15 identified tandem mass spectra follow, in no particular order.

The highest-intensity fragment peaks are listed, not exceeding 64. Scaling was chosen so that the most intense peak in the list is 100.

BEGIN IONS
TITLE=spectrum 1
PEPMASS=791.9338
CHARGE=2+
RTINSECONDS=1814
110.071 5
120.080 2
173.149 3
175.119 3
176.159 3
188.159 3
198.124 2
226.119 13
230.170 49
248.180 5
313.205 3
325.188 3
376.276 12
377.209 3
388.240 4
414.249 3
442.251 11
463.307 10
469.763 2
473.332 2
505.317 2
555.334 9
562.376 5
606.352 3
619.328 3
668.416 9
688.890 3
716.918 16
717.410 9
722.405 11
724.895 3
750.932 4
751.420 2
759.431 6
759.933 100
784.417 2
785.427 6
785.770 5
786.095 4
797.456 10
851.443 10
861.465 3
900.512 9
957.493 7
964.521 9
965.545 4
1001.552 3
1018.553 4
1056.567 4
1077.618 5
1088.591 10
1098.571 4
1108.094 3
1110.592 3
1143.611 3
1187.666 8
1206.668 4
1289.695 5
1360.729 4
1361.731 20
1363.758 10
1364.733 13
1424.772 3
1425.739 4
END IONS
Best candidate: [+229.1629]-M[+15.9949]ELLEC[+57.0215]VSK[+229.1629]
ID confidence: high, 90%
Residues whose order the peaks leave open: none
Fragment matches:
230.17,intact tag
376.28,y1
377.21,b1
442.25,b2-CH4SO
463.31,y2
555.33,b3-CH4SO
562.38,y3
619.33,b3
668.42,b4-CH4SO
722.41,y4
759.93,prec-CH4SO²⁺
797.46,b5-CH4SO
851.44,y5
861.47,b5
957.49,b6-CH4SO
964.52,y6
1077.62,y7
1206.67,y8

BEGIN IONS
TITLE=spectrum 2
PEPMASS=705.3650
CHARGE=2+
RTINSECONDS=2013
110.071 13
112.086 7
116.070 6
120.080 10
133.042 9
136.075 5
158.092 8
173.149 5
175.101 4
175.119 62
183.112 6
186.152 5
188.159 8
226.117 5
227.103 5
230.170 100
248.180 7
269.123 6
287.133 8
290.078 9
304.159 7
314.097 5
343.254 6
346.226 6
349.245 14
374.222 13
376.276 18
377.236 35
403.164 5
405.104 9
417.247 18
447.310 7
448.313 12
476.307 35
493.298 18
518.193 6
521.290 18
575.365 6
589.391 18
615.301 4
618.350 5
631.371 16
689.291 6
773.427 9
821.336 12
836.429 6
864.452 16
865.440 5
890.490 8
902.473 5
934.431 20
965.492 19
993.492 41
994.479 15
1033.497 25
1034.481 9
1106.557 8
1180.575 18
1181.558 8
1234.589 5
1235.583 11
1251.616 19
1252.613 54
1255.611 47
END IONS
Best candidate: [+229.1629]-FVIDC[+57.0215]EIER
ID confidence: very high, 99%
Residues whose order the peaks leave open: D4-C5
Fragment matches:
112.09,Imm-R-NH3
120.08,Imm-F
133.04,Imm-C(cam)
158.09,y1-NH3
175.12,y1
230.17,intact tag
287.13,y2-NH3
304.16,y2
349.25,a1
377.24,b1
403.16,internal-C[+57.0215]EI
405.10,internal-DC[+57.0215]E
417.25,y3
448.31,a2
476.31,b2
518.19,internal-IDC[+57.0215]E
589.39,b3
689.29,y5-NH3
821.34,y6
864.45,b5
934.43,y7
965.49,a6
993.49,b6
1033.50,y8
1106.56,b7

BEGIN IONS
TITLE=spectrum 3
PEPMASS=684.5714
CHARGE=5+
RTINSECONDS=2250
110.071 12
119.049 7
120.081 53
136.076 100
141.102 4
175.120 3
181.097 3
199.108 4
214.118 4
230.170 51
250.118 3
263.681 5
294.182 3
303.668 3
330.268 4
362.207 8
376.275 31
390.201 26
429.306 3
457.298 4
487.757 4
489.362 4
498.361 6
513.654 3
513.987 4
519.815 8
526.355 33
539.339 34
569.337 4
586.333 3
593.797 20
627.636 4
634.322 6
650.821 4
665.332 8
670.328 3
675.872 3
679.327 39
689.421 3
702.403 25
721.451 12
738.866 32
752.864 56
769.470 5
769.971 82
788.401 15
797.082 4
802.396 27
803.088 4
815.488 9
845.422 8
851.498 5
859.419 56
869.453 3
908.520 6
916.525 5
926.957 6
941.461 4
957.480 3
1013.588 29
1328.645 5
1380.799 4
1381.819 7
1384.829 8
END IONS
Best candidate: [+229.1629]-C[+57.0215]PFPSRPDNGFVNYPAK[+229.1629]PTLYYK[+229.1629]
ID confidence: very high, 99%
Residues whose order the peaks leave open: P2-F3, P4-R6, P7-D8, A16-K17
Fragment matches:
120.08,Imm-F
136.08,Imm-Y
181.10,internal-PT-H2O
199.11,internal-PT
214.12,internal-VN
230.17,intact tag
362.21,a1
376.28,y1
390.20,b1
487.76,b6²⁺
513.65,y9³⁺
513.99,y9³⁺ iso1
526.36,internal-PAK[+229.1629]
539.34,y2
593.80,b8²⁺
634.32,b3
650.82,b9²⁺
670.33,b10-H2O²⁺
679.33,b10²⁺
689.42,internal-YPAK[+229.1629]
702.40,y3
721.45,y8²⁺
752.86,b11²⁺
769.97,y9²⁺
802.40,b12²⁺
815.49,y4
851.50,y10²⁺
859.42,b13²⁺
908.52,y11²⁺
916.53,y5
957.48,b6-NH3
1013.59,y6

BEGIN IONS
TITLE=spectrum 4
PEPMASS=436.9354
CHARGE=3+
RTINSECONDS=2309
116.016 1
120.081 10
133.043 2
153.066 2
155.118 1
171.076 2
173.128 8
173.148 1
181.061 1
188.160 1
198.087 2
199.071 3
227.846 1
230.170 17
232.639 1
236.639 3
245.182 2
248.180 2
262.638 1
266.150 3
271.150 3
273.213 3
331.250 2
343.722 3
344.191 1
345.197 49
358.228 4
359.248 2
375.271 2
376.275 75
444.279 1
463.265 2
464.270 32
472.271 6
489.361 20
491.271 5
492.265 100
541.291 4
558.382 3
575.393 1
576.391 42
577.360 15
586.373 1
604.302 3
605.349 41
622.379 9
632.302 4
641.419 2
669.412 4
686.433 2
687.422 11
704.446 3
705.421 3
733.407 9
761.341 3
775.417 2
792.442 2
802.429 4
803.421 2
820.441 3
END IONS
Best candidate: [+229.1629]-DFLQSLK[+229.1629]
ID confidence: very high, 99%
Residues whose order the peaks leave open: none
Fragment matches:
120.08,Imm-F
230.17,intact tag
245.18,y2²⁺
343.72,y4-H2O²⁺
345.20,b1
359.25,y1-NH3
376.28,y1
464.27,a2
489.36,y2
492.27,b2
558.38,y3-H2O
576.39,y3
577.36,a3
605.35,b3
686.43,y4-H2O
687.42,y4-NH3
704.45,y4
733.41,b4
792.44,a5
802.43,b5-H2O
820.44,b5

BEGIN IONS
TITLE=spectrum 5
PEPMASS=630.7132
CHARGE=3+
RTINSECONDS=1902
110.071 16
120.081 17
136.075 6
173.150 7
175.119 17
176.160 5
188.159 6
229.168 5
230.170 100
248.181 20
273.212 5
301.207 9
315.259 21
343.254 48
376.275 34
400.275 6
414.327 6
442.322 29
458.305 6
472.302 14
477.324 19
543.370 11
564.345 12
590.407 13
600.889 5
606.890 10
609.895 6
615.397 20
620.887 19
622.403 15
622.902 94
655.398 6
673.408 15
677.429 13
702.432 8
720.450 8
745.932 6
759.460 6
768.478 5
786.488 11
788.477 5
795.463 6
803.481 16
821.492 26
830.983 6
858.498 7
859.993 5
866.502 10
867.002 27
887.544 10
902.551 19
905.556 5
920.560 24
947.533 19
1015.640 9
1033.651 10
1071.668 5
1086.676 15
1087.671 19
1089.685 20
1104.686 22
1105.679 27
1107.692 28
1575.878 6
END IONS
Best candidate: [+229.1629]-AVGK[+229.1629]EPSLIFTNR
ID confidence: high, 90%
Residues whose order the peaks leave open: G3-E5, P6-S7, F10-N12
Fragment matches:
120.08,Imm-F
175.12,y1
230.17,intact tag
273.21,a1
301.21,b1
400.28,b2
472.30,b5²⁺
564.35,b7²⁺
620.89,b8²⁺
677.43,b9²⁺
745.93,y11²⁺
795.46,y12²⁺
947.53,y8

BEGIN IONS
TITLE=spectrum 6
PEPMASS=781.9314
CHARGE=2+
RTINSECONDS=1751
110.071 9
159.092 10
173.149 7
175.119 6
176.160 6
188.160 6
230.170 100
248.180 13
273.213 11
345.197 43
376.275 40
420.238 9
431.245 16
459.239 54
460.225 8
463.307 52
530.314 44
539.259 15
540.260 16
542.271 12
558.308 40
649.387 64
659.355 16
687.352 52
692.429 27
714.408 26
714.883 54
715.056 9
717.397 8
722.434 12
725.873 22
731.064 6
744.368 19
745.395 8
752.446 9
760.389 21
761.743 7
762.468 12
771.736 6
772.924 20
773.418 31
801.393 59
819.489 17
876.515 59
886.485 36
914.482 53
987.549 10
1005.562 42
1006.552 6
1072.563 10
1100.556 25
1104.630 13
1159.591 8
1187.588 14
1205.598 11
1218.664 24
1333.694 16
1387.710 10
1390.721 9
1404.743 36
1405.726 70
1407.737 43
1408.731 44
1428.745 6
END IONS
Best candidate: [+229.1629]-DNVEGGIWSK[+229.1629]
ID confidence: very high, 99%
Residues whose order the peaks leave open: none
Fragment matches:
159.09,Imm-W
230.17,intact tag
345.20,b1
376.28,y1
431.25,a2
459.24,b2
463.31,y2
530.31,a3
558.31,b3
649.39,y3
659.36,a4
687.35,b4
744.37,b5
762.47,y4
772.92,prec-H2O²⁺
773.42,prec-NH3²⁺
801.39,b6
819.49,y5
876.52,y6
886.49,a7
914.48,b7
987.55,y7-H2O
1005.56,y7
1072.56,a8
1100.56,b8
1104.63,y8
1159.59,a9
1187.59,b9
1218.66,y9

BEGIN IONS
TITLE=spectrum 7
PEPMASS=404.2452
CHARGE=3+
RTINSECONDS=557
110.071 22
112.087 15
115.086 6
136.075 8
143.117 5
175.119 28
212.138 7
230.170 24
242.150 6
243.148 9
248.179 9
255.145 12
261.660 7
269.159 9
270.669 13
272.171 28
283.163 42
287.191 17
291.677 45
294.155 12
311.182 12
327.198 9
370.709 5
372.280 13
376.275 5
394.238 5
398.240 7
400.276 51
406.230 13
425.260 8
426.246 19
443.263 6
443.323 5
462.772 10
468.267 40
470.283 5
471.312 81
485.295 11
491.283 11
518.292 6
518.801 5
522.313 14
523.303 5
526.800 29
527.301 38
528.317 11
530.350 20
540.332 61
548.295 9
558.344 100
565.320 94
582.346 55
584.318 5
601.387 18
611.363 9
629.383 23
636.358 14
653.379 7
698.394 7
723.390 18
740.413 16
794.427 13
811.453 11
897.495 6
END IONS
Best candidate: [+229.1629]-GLGTRAPGPR
ID confidence: high, 95%
Residues whose order the peaks leave open: G3-T4, R5-A6, P7-G8
Fragment matches:
112.09,Imm-R-NH3
175.12,y1
230.17,intact tag
255.15,y2-NH3
272.17,y2
287.19,b1
311.18,y3-H2O
327.20,y6²⁺
372.28,a2
398.24,prec-H2O³⁺
400.28,b2
406.23,y8²⁺
426.25,y4
462.77,y9²⁺
470.28,b8²⁺
530.35,a4
540.33,b4-H2O
558.34,b4
636.36,y6-NH3
653.38,y6
794.43,y8-NH3
811.45,y8

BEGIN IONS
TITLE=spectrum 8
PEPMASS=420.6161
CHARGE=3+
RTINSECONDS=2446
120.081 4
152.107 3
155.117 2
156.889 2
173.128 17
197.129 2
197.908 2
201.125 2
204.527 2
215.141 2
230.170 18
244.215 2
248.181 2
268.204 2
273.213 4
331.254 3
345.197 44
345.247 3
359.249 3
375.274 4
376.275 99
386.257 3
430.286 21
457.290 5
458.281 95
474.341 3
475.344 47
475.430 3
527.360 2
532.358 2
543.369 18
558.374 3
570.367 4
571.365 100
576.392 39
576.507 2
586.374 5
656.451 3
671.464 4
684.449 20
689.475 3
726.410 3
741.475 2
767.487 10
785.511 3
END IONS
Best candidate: [+229.1629]-DLLLTVK[+229.1629]
ID confidence: very high, 99%
Residues whose order the peaks leave open: none
Fragment matches:
173.13,internal-TV-CO
197.13,internal-LT-H2O
201.13,internal-TV
215.14,internal-LT
230.17,intact tag
345.20,b1
359.25,y1-NH3
376.28,y1
430.29,a2
458.28,b2
475.34,y2
543.37,a3
571.37,b3
576.39,y3
656.45,a4
671.46,y4-H2O
684.45,b4
689.48,y4
767.49,b5-H2O

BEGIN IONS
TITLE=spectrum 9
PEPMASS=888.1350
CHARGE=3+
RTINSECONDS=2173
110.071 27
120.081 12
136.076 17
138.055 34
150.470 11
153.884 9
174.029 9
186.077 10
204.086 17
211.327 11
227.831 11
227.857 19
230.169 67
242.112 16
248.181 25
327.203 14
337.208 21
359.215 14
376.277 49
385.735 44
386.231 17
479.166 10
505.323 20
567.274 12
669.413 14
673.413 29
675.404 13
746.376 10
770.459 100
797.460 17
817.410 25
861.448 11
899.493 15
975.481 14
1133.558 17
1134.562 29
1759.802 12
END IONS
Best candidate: [+229.1629]-ELGC[+57.0215]GAASGTPSGILYEPPAEK[+229.1629]
ID confidence: high, 90%
Residues whose order the peaks leave open: L2-G5, A7-S8, G9-T10, P11-Y16, P19-A20
Fragment matches:
136.08,Imm-Y
230.17,intact tag
337.21,y4²⁺
359.22,b1
376.28,y1
385.74,y5²⁺
505.32,y2
673.41,y4
746.38,b5
770.46,y5
817.41,b6
899.49,y6
975.48,b8
1133.56,b10

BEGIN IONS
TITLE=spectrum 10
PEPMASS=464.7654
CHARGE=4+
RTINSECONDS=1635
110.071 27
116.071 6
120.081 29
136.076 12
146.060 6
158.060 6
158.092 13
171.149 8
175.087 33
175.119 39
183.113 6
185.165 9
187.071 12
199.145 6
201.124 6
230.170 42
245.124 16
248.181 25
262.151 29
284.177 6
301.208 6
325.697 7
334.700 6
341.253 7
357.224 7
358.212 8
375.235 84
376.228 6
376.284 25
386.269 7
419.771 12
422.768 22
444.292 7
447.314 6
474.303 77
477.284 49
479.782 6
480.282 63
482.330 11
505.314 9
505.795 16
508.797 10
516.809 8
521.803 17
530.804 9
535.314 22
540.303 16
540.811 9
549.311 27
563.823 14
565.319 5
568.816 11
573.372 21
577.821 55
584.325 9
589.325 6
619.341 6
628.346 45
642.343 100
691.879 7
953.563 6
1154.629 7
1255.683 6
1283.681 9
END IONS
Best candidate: [+229.1629]-RIPIEDGSGEVVLSR
ID confidence: very high, 99%
Residues whose order the peaks leave open: I2-E5
Fragment matches:
158.09,y1-NH3
171.15,internal-VV-CO
175.12,y1
183.11,internal-LS-H2O
187.07,internal-GE
199.15,internal-VV
201.12,internal-LS
230.17,intact tag
245.12,y2-NH3
262.15,y2
357.22,y3-H2O
358.21,y3-NH3
375.24,y3
386.27,b1
419.77,b5²⁺
474.30,y4
477.28,b6²⁺
482.33,b2-NH3
505.80,b7²⁺
540.30,b8-H2O²⁺
549.31,b8²⁺
568.82,b9-H2O²⁺
573.37,y5
577.82,b9²⁺
642.34,b10²⁺
691.88,b11²⁺
953.56,b6
1154.63,b9
1255.68,a10
1283.68,b10

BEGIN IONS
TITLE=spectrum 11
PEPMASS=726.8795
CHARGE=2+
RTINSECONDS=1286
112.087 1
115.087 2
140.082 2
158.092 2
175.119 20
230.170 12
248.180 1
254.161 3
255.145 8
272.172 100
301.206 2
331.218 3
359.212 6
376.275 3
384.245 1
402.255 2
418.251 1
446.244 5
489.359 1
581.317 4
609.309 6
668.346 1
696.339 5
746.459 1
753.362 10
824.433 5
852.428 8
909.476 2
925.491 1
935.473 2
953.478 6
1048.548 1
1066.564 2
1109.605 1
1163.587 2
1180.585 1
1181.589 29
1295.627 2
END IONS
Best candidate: [+229.1629]-ESYSGVTLDPR
ID confidence: very high, 99%
Residues whose order the peaks leave open: none
Fragment matches:
112.09,Imm-R-NH3
158.09,y1-NH3
175.12,y1
230.17,intact tag
254.16,y2-H2O
255.15,y2-NH3
272.17,y2
331.22,a1
359.21,b1
418.25,a2
446.24,b2
581.32,a3
609.31,b3
668.35,a4
696.34,b4
753.36,b5
824.43,a6
852.43,b6
935.47,b7-H2O
953.48,b7
1048.55,b8-H2O
1066.56,b8
1163.59,b9-H2O
1181.59,b9

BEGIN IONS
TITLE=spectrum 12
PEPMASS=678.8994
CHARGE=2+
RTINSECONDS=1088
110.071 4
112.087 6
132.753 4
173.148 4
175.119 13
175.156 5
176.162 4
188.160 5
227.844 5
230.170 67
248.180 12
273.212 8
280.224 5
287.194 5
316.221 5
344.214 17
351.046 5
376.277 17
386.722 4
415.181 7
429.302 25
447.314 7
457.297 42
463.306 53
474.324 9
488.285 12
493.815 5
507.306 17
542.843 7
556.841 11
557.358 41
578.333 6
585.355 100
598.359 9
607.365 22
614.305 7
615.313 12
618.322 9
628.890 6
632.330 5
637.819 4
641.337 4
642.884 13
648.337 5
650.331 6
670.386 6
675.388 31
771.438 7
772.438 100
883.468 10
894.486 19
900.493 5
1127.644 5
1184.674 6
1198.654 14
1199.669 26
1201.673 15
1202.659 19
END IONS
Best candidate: [+229.1629]-GGLQPPDSK[+229.1629]
ID confidence: very high, 99%
Residues whose order the peaks leave open: none
Fragment matches:
230.17,intact tag
287.19,b1
316.22,a2
344.21,b2
376.28,y1
386.72,y5²⁺
429.30,a3
457.30,b3
463.31,y2
557.36,a4
578.33,y3
585.36,b4
670.39,prec-NH3²⁺
675.39,y4
772.44,y5
883.47,y6-NH3
894.49,b7
900.49,y6

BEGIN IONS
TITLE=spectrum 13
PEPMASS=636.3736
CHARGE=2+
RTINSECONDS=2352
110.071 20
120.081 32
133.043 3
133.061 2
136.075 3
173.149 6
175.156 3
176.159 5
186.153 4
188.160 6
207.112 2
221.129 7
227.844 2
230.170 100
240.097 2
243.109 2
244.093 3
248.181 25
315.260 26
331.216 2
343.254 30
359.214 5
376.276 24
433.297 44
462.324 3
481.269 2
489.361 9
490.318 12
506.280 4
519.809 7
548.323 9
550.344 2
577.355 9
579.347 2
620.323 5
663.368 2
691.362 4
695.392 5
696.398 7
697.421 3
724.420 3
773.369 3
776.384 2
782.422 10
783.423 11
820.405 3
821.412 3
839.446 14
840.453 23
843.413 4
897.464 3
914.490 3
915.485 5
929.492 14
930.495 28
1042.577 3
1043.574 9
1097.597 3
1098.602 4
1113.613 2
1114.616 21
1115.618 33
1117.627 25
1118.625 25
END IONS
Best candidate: [+229.1629]-IFSFDGK[+229.1629]
ID confidence: very high, 99%
Residues whose order the peaks leave open: none
Fragment matches:
120.08,Imm-F
230.17,intact tag
315.26,a1
343.25,b1
376.28,y1
433.30,y2
462.32,a2
490.32,b2
548.32,y3
577.36,b3
695.39,y4
724.42,b4
782.42,y5
839.45,b5
929.49,y6

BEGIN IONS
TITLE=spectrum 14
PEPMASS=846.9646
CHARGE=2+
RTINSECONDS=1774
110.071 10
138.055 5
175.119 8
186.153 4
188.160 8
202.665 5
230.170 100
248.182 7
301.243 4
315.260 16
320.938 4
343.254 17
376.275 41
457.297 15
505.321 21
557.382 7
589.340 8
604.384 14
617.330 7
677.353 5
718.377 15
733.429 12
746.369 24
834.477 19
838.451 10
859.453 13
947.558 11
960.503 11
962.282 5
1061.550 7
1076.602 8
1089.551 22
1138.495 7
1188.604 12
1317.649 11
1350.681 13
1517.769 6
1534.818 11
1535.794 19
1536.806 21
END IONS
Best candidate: [+229.1629]-LNC[+57.0215]EITEVEK[+229.1629]
ID confidence: very high, 99%
Residues whose order the peaks leave open: none
Fragment matches:
230.17,intact tag
315.26,a1
343.25,b1
376.28,y1
457.30,b2
505.32,y2
604.38,y3
617.33,b3
718.38,a4
733.43,y4
746.37,b4
834.48,y5
838.45,prec-NH3²⁺
859.45,b5
947.56,y6
960.50,b6
1061.55,a7
1076.60,y7
1089.55,b7
1188.60,b8
1317.65,b9
1350.68,y9

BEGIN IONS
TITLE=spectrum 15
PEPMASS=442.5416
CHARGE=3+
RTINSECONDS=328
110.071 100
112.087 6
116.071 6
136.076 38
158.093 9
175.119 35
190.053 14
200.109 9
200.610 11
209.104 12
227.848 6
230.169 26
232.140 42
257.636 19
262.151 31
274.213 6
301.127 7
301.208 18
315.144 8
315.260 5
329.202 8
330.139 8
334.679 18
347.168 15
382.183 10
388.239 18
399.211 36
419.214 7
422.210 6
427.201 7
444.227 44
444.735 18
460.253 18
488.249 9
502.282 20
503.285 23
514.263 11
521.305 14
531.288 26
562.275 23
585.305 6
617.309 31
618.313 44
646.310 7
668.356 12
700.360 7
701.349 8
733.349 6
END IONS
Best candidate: [+229.1629]-ASNDM[+15.9949]YHSR
ID confidence: very high, 99%
Residues whose order the peaks leave open: none
Fragment matches:
110.07,Imm-H
112.09,Imm-R-NH3
136.08,Imm-Y
158.09,y1-NH3
175.12,y1
200.11,y3²⁺
230.17,intact tag
262.15,y2
301.13,internal-YH
301.21,b1
382.18,y3-NH3
388.24,b2
399.21,y3
502.28,b3
562.28,y4
617.31,b4

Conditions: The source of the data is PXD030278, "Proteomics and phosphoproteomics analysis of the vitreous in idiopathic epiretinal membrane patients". The sample derives from Homo sapiens. Proteins were proteolysed with trypsin. Acquired on Orbitrap Exploris 480 with HCD.